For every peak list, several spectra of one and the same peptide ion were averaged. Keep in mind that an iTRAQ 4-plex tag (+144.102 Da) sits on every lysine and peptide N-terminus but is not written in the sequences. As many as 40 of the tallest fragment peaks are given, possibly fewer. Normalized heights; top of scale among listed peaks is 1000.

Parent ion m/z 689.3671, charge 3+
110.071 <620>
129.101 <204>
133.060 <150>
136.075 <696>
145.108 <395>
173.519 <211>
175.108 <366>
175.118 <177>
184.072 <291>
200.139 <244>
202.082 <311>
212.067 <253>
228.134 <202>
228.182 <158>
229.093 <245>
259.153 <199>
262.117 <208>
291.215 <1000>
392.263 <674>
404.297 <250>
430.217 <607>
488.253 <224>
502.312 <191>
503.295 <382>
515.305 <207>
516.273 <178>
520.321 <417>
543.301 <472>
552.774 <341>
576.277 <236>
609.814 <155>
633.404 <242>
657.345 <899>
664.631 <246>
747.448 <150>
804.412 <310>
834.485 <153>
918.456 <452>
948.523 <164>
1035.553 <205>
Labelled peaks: 291.215 y1, 657.345 b5, 392.263 y2, 430.217 b3, 543.301 b4, 918.456 b7, 520.321 y3, 145.108 whole tag, 503.295 y3-NH3, 202.082 internal SN, 804.412 b6, 184.072 internal SN-H2O, 200.139 internal NI-CO, 633.404 y4, 262.117 internal NF, 515.305 a4, 1035.553 y8, 228.134 internal NI, 259.153 b1, 502.312 y3-H2O, 948.523 y7, 834.485 y6, 747.448 y5
Sequence: NGNINFNLSNSNIQTK
Posterior probability: 0.99
PTMs: only the fixed ones | Chemical formula: C82[13C]6H144N26[15N]2O29

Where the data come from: This one is from Plasmodium falciparum. The fragmentation method was HCD.